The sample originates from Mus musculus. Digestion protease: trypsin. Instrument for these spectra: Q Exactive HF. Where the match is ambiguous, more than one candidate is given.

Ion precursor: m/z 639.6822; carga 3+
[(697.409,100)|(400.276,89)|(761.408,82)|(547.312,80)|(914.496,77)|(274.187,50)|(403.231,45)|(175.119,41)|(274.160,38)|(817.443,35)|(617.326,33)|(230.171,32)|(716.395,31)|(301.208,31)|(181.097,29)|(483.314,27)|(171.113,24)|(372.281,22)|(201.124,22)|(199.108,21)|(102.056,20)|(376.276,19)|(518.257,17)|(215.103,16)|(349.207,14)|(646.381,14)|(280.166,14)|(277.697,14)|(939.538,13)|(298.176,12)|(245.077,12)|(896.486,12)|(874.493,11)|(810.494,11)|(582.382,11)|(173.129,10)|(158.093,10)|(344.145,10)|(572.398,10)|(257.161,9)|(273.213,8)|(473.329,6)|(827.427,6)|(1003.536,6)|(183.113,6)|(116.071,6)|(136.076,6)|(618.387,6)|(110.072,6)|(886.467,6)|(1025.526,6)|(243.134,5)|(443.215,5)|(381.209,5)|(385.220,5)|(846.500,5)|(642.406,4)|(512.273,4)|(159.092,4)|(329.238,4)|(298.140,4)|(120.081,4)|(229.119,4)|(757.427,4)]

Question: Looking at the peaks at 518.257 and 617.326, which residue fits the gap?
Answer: Delta = 99.069; match: valine (V) (residue mass 99.068).

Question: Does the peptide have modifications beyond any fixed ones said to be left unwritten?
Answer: Yes. Modification(s): a TMT 6/10/11-plex tag on the N-terminus and oxidation on M3.

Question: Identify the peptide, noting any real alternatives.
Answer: (+229.16)-AVM(+15.99)VDLEPTVVDEVR 99%

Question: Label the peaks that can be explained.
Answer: 102.056 E immonium | 158.093 y1-NH3 | 171.113 internal-PT-CO | 173.129 internal-TV-CO | 175.119 y1 | 181.097 internal-PT-H2O | 183.113 internal-TV-H2O | 199.108 internal-PT | 201.124 internal-TV | 215.103 internal-VD | 229.119 internal-DL | 230.171 intact tag | 243.134 internal-LE | 245.077 internal-DE | 257.161 y2-NH3 | 273.213 a1 | 274.187 y2 | 280.166 internal-PTV-H2O | 298.176 internal-PTV | 301.208 b1 | 344.145 internal-VDE | 372.281 a2 | 385.220 y3-H2O | 400.276 b2 | 403.231 y3 | 443.215 internal-VVDE | 483.314 b3-CH4SO | 512.273 internal-PTVVD | 518.257 y4 | 547.312 b3 | 582.382 b4-CH4SO | 617.326 y5 | 618.387 a4 | 646.381 b4 | 697.409 b5-CH4SO | 716.395 y6 | 761.408 b5 | 810.494 b6-CH4SO | 817.443 y7 | 846.500 a6 | 874.493 b6 | 896.486 y8-H2O | 914.496 y8 | 939.538 b7-CH4SO | 1003.536 b7 | 1025.526 y9-H2O

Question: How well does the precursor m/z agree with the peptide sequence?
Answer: The theoretical m/z is 639.6782, which gives an error of +6.3 ppm.

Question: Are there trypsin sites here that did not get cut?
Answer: No.

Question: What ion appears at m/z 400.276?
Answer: m/z 400.276: b2, the first 2 residues (AV), charge 1+.